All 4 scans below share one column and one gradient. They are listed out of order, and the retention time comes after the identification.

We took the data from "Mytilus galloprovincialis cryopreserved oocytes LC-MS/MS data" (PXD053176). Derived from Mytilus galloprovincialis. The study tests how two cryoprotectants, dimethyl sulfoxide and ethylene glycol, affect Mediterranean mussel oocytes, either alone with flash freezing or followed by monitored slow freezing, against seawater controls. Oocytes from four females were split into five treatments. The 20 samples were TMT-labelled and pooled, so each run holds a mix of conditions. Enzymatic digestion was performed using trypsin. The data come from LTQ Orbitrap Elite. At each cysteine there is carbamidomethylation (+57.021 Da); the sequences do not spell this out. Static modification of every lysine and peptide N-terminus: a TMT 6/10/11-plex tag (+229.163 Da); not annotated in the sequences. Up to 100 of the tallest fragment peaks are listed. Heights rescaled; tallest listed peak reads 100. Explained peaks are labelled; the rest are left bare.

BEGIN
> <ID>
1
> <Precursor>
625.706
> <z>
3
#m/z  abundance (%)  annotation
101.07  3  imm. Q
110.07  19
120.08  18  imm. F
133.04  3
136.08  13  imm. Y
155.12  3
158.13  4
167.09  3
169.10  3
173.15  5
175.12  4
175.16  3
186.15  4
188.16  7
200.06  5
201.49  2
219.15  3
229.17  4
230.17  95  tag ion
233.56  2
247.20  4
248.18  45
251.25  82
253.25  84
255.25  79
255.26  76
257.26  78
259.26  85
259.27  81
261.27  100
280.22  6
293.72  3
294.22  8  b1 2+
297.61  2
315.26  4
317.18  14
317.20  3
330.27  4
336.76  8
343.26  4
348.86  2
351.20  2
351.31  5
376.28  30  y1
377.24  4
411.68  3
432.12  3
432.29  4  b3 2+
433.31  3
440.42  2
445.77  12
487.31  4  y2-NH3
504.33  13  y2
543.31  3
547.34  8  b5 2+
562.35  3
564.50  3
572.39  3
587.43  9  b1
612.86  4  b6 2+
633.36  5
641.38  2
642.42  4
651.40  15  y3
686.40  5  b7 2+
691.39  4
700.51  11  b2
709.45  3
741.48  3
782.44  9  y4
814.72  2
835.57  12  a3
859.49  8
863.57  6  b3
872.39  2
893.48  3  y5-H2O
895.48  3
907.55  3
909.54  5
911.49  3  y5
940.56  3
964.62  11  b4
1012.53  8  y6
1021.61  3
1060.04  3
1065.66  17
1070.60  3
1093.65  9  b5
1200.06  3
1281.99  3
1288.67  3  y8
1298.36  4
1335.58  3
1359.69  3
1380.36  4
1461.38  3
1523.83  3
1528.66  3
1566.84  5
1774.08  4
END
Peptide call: KLYTEMFQK
Probability: 99%
Alternative assignments: none found
tR = 104.1 min

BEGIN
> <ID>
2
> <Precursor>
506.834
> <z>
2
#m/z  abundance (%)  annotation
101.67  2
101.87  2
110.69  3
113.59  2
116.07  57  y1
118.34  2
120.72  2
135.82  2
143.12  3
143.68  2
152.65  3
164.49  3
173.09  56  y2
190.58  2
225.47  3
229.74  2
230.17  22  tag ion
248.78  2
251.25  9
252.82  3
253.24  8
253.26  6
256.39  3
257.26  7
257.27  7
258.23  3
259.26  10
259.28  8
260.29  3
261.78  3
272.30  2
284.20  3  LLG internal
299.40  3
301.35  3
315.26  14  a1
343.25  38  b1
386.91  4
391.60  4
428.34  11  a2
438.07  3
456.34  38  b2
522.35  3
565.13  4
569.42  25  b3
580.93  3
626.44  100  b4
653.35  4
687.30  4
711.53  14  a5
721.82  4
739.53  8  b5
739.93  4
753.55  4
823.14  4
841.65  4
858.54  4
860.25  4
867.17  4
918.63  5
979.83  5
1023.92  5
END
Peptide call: LLLGITGP
Probability: 99%
Alternative assignments: none found
tR = 179.2 min

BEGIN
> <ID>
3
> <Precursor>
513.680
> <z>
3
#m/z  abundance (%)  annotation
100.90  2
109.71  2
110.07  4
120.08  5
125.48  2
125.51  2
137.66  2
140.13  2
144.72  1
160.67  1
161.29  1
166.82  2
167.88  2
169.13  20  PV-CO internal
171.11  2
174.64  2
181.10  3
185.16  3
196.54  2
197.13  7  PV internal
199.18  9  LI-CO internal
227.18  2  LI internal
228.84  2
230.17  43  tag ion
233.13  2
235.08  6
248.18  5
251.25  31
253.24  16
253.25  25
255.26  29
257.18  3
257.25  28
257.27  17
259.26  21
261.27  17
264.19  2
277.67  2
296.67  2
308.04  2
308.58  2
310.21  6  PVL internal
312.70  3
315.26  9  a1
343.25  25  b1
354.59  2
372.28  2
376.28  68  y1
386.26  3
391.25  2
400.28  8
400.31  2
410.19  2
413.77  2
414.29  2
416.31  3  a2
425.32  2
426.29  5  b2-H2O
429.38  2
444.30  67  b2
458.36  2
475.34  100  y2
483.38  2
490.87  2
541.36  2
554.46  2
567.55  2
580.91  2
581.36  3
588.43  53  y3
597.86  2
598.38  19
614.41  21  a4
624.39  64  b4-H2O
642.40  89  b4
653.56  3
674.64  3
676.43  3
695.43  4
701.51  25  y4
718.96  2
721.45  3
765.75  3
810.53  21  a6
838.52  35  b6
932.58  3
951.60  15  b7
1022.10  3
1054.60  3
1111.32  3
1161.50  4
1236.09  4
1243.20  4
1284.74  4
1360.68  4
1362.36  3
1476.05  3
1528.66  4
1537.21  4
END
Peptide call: LTPTPVLIVK
Probability: 99%
Alternative assignments: none found
tR = 140.7 min

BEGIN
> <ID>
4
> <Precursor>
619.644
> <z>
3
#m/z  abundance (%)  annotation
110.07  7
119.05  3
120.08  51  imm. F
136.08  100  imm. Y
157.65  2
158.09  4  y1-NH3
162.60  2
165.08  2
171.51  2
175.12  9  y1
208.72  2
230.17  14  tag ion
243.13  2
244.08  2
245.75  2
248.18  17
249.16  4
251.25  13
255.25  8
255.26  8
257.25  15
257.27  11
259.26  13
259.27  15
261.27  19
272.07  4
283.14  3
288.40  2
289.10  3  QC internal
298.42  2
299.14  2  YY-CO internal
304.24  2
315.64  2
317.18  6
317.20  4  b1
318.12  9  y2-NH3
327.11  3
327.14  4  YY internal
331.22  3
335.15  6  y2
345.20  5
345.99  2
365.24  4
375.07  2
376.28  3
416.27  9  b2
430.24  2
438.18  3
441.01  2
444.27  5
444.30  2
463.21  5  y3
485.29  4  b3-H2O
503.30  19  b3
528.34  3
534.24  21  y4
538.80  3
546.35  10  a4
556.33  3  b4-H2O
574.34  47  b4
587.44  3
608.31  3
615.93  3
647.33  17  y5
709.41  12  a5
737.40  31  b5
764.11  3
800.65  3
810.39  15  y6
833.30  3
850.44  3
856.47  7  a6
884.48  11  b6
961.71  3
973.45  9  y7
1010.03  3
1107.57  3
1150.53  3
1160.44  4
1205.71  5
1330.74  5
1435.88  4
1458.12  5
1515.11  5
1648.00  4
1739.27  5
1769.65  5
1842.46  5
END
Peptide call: SVSAYFYYLAQCR
Probability: 99%
Alternative assignments: none found
tR = 159.6 min